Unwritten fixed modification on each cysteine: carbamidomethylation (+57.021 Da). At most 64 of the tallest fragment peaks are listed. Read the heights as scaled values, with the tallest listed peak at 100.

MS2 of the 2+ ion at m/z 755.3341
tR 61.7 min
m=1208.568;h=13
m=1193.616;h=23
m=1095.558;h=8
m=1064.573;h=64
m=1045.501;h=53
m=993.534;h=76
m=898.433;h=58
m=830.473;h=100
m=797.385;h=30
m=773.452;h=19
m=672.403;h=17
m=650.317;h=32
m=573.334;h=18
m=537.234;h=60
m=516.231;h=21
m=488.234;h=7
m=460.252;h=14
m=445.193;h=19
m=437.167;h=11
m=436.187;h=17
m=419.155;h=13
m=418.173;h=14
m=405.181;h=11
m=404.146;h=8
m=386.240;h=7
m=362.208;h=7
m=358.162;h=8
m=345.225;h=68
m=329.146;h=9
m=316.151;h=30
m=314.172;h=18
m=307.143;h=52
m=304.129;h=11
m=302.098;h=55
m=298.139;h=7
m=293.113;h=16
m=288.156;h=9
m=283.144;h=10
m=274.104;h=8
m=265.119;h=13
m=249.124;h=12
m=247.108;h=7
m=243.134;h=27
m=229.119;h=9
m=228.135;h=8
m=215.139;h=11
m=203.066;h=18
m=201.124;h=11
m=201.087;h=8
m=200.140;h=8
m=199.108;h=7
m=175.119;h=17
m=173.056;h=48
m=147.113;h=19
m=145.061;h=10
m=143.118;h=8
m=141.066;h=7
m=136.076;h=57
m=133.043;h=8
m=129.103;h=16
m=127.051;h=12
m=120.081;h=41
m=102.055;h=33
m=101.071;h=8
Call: GDEYFTFITECK
Conf.: near certain
Modified residues: only the fixed ones
Elemental formula: C68H96N14O23S
Precursor error: +2.8 ppm
Backbone bonds with an ion: 10 of 11
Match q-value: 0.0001
Specificity: one end was not made by the enzyme
Order not fixed by the main ion series: G1-D2
Annotated peaks:
mz,ion
102.055,imm. E
120.081,imm. F
129.103,y1-H2O
133.043,imm. C(cam)
136.076,imm. Y
145.061,a2
147.113,y1
173.056,b2
215.139,internal IT
249.124,internal FT
265.119,internal EY-CO
274.104,a3
293.113,internal EY
302.098,b3
307.143,y2
362.208,internal TFI
418.173,y3-H2O
419.155,y3-NH3
436.187,y3
537.234,y4
650.317,y5
797.385,y6
898.433,y7
1045.501,y8
1208.568,y9

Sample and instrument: The sample was obtained from Actinia fragacea. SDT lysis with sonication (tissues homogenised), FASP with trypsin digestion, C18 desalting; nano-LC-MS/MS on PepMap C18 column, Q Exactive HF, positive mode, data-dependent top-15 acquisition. The proteins were cleaved with trypsin. Fragment spectra were generated by HCD and measured on Q Exactive HF.